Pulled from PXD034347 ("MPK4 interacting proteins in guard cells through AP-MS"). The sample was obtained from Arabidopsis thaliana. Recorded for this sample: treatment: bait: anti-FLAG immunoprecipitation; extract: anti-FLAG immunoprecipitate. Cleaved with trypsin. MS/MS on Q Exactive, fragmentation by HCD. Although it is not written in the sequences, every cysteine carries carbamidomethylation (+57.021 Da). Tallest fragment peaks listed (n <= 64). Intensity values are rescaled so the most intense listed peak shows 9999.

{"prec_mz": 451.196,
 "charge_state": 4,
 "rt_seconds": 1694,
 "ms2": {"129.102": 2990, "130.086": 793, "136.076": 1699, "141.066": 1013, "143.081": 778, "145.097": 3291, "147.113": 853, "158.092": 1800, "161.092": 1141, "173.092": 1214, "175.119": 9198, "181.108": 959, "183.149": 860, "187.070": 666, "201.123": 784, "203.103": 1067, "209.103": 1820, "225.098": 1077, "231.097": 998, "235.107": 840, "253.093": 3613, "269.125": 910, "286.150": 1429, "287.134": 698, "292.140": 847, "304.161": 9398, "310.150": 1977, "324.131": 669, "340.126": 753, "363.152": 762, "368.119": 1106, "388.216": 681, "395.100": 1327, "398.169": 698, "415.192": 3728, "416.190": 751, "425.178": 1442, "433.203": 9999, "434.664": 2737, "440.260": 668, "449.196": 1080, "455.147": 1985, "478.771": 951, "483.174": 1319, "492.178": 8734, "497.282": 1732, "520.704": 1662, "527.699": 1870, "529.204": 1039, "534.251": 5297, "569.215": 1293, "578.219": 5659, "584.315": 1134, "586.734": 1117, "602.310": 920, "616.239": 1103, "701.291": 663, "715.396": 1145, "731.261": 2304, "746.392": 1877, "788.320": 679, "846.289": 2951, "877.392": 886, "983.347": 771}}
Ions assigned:
y(3): 433.203
y(2): 304.161
y(1): 175.119
b(10)^2+: 578.219
y(4): 534.251
y(3)-18: 415.192
HD internal: 253.093
a(2): 145.097
b(3): 310.150
AH internal: 209.103
y(1)-17: 158.092
b(9)^2+: 520.704
b(4): 425.178
y(2)-18: 286.150
b(10)-18^2+: 569.215
b(2): 173.092
HDD internal: 368.119
SH internal: 225.098
TE-28 internal: 203.103
HDFE internal: 529.204
TE internal: 231.097
AH-28 internal: 181.108
y(7): 877.392
b(3)-18: 292.140
SHD internal: 340.126
y(2)-17: 287.134
b(7): 788.320
AHD internal: 324.131
b(6): 701.291
First choice: TAHDFESHDDITEER
Conf.: 99%
Mods: none | Elemental formula: C74H108N22O31 | Calculated mass: 1800.7551 Da | Explained intensity: 59% | Cleavage: one end was not made by the enzyme | Stretches of unproven order: T1-A2, F5-E6